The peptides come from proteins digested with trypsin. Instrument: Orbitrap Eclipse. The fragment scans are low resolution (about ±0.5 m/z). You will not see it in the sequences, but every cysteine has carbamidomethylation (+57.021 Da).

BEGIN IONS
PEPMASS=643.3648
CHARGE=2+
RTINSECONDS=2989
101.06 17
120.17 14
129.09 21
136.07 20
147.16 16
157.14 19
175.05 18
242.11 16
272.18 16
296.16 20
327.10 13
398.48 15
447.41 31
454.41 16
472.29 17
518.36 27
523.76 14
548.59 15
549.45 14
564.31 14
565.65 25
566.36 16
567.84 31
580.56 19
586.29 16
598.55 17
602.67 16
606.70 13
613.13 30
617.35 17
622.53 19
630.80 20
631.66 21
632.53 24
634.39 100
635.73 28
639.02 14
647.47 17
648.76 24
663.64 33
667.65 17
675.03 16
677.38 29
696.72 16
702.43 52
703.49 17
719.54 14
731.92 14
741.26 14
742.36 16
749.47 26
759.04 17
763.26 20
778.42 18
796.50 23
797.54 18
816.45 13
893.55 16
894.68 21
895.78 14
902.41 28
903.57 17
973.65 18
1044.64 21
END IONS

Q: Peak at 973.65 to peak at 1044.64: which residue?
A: Here the gap is 70.99, a match for alanine (A) with its residue mass of 71.04.

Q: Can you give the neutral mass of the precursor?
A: 1284.715 Da, i.e. (m/z − 1.00728) × 2.

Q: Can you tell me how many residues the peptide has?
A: 14 amino acid residues.

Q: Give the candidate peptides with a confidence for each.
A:
- QLAASLALGGTAGR [99%]

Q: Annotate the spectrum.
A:
634.39 → prec-H2O 2+
702.43 → y8
902.41 → y10
518.36 → y6
1044.64 → y12
296.16 → b3-NH3
157.14 → y1-H2O
973.65 → y11
175.05 → y1
903.57 → y10 13C
101.06 → a1
703.49 → y8 13C
242.11 → b2
566.36 → b6-H2O

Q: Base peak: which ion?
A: m/z 634.39 is prec-H2O 2+: the whole peptide after loss of water.

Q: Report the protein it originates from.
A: DNA helicase (TGME49_243920, A0A125YSK8), residues 144 to 157.